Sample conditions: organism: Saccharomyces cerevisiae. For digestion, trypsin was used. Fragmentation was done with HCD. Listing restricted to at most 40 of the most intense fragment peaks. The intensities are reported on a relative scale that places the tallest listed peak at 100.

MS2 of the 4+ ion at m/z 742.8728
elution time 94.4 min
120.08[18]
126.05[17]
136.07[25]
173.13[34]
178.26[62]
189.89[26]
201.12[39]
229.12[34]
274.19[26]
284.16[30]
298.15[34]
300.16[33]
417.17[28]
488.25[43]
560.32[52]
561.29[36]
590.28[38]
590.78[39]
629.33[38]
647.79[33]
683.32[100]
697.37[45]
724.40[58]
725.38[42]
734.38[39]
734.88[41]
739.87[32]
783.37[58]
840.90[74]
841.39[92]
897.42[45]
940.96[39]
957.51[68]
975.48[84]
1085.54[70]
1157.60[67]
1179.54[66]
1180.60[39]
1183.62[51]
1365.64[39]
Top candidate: KTLSNATSATISIDSLADGFDYHASINR (90%)
Modifications: none | Chemical formula: C127H202N36O46 | Calculated monoisotopic mass: 2967.4574 Da | Cleavages seen: 10 of 27 | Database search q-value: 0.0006 | Precursor neutral mass: 2967.462 Da | Order not fixed by the main ion series: K1-T10, I11-S12, S15-L16, G19-F20, D21-Y22, A24-R28
Fragment annotation: 120.08 -> imm F | 136.07 -> imm Y | 173.13 -> internal-LS-CO | 201.12 -> internal-LS | 229.12 -> internal-ID | 488.25 -> b10(2+) | 560.32 -> y5 | 590.28 -> y10(2+) | 590.78 -> y10(2+) isotope | 647.79 -> y11(2+) | 683.32 -> y12(2+) | 697.37 -> y6 | 783.37 -> y14(2+) | 840.90 -> y15(2+) | 897.42 -> y16(2+) | 957.51 -> b10-H2O | 975.48 -> y8 | 1157.60 -> b12-H2O | 1179.54 -> y10 | 1365.64 -> y12